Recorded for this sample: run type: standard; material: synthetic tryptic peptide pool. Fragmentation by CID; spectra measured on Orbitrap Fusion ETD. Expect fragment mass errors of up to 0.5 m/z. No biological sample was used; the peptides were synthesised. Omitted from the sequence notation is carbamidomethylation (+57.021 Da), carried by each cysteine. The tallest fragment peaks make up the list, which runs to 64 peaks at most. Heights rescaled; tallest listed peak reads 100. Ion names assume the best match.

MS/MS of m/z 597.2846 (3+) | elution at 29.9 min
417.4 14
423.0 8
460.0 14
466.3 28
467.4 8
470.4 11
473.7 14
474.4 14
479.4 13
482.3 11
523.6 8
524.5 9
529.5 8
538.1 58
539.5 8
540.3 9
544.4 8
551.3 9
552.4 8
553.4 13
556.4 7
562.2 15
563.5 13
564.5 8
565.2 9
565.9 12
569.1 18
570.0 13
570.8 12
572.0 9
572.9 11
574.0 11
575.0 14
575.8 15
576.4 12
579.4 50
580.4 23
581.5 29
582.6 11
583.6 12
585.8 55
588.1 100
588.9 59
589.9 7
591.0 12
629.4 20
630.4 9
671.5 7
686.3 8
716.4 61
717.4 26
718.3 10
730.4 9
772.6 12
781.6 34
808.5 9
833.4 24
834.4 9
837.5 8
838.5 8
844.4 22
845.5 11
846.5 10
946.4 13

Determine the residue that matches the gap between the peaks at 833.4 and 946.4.
Observed 113.0, residue mass 113.1, matched to leucine or isoleucine (L/I).

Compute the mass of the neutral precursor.
Mass (neutral) 1788.832 Da, computed as (m/z − 1.00728) × 3.

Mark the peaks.
466.3 -> y3 | 629.4 -> y4 | 716.4 -> y5 | 844.4 -> y6 | 423.0 -> y6++ | 479.4 -> y7++ | 588.1 -> y9++ | 781.6 -> y12++ | 686.3 -> b6 | 833.4 -> b7 | 417.4 -> b7++ | 946.4 -> b8 | 538.1 -> b9++ | 581.5 -> b10++ | 808.5 -> b13++ | 467.4 -> y3 iso1 | 630.4 -> y4 iso1 | 834.4 -> b7 iso1 | 845.5 -> y6 iso1

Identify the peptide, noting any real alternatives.
VEKEEAM[+15.9949]IQSYYQR [99%]